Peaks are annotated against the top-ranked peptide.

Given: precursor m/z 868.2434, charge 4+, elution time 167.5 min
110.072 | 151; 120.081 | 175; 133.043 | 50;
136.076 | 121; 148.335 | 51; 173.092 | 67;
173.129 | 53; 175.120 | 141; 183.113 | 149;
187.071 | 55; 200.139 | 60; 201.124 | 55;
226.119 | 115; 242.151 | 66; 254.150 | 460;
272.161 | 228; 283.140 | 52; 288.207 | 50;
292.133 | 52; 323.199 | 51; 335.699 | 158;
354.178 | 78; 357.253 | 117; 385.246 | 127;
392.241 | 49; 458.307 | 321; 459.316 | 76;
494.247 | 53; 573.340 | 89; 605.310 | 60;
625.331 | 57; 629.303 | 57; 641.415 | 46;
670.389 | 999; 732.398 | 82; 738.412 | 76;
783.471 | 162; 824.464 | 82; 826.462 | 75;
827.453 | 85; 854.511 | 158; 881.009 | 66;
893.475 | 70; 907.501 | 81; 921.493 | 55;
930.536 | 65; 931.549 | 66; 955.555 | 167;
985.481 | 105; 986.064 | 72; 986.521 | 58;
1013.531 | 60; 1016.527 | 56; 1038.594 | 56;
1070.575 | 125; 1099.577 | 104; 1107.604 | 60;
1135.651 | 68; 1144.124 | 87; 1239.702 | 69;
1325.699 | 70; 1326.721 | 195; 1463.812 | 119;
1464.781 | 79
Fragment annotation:
* 175.120 = y1
* 288.207 = y2
* 458.307 = y4
* 573.340 = y5
* 670.389 = y6
* 335.699 = y6++
* 783.471 = y7
* 392.241 = y7++
* 854.511 = y8
* 955.555 = y9
* 1239.702 = y12
* 1326.721 = y13
* 1463.812 = y14
* 732.398 = y14++
* 824.464 = y16++
* 881.009 = y17++
* 930.536 = y18++
* 1144.124 = y22++
* 201.124 = b2
* 272.161 = b3
* 385.246 = b4
* 738.412 = b8
* 1013.531 = b10
* 1070.575 = b11
* 986.064 = y19-NH3++
* 1135.651 = y22-NH3++
* 183.113 = b2-H2O
* 254.150 = b3-H2O
* 1464.781 = b15-H2O
* 1107.604 = b22-NH3++
* 173.129 = a2
* 357.253 = a4
* 173.092 = internal TA
* 187.071 = internal GE
* 226.119 = internal PQ
* 242.151 = internal LQ
* 283.140 = internal PQG
* 354.178 = internal PQGA
* 629.303 = internal PQGAFQ
* 110.072 = Imm-H
* 120.081 = Imm-F
Sequences that fit:
1. LSALPQGAFQGLGELQVLALHSNGLTALPDGLLR - 90%
Chemical formula: C156H257N43O46 | Monoisotopic mass: 3468.9093 Da | Matched intensity: 78% | Bond coverage: 21 of 33 | Species: Homo sapiens | Neutral mass: 3468.944 Da | Order not shown by the fragments: L1-S2, P5-A8, F9-Q10, G13-Q16, A19-L20, N23-L25, G31-L32

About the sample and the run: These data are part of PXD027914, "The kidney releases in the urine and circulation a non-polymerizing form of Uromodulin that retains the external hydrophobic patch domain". Sample source (organism): Homo sapiens. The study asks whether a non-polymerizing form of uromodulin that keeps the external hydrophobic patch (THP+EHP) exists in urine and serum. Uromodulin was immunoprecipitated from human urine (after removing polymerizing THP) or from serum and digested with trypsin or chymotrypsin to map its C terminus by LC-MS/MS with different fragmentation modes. Cleaved with trypsin. Peptide fragmentation: HCD.